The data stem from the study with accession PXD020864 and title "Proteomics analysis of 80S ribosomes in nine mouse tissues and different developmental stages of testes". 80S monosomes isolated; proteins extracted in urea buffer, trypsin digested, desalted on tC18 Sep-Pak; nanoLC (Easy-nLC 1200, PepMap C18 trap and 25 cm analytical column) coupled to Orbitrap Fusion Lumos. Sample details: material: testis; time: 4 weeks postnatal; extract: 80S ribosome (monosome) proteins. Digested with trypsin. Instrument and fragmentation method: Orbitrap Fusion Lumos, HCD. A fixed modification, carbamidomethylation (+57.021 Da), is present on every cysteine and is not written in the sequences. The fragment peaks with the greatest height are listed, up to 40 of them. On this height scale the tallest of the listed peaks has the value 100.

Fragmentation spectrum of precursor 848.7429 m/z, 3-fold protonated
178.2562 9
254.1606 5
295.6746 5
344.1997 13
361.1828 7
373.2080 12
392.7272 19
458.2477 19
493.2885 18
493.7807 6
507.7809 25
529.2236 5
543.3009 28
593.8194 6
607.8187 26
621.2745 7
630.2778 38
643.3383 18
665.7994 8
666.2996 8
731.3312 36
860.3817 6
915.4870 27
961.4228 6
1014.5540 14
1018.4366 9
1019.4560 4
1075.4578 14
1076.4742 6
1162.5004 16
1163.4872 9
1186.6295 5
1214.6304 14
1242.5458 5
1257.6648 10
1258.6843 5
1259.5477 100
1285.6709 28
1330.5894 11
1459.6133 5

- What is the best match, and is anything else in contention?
  PRPAAPPPMVAEAPSGGTEPGSEGER - confident

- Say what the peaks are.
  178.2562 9 ?
254.1606 5 b2
295.6746 5 b6 2+
344.1997 13 b7 2+
361.1828 7 y3
373.2080 12 ?
392.7272 19 b8 2+
458.2477 19 b9 2+
493.2885 18 b5
493.7807 6 ?
507.7809 25 b10 2+
529.2236 5 int PSGGTE
543.3009 28 b11 2+
593.8194 6 ?
607.8187 26 b12 2+
621.2745 7 y13-H2O 2+
630.2778 38 y13 2+
643.3383 18 b13 2+
665.7994 8 y14 2+
666.2996 8 y14 2+ 13C
731.3312 36 y7
860.3817 6 y8
915.4870 27 b9
961.4228 6 y9
1014.5540 14 b10
1018.4366 9 y10
1019.4560 4 ?
1075.4578 14 y11
1076.4742 6 ?
1162.5004 16 y12
1163.4872 9 ?
1186.6295 5 ?
1214.6304 14 b12
1242.5458 5 ?
1257.6648 10 ?
1258.6843 5 ?
1259.5477 100 y13
1285.6709 28 b13
1330.5894 11 y14
1459.6133 5 y15

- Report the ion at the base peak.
  Peak at m/z 1259.5477, assigned y13: the last 13 residues (PSGGTEPGSEGER), charge 1+.

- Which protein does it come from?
  Y-box-binding protein 2 (Ybx2, Q9Z2C8), residues 189 to 214.

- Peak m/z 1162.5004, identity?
  m/z 1162.5004 corresponds to y12, i.e. the last 12 residues (SGGTEPGSEGER), charge 1+.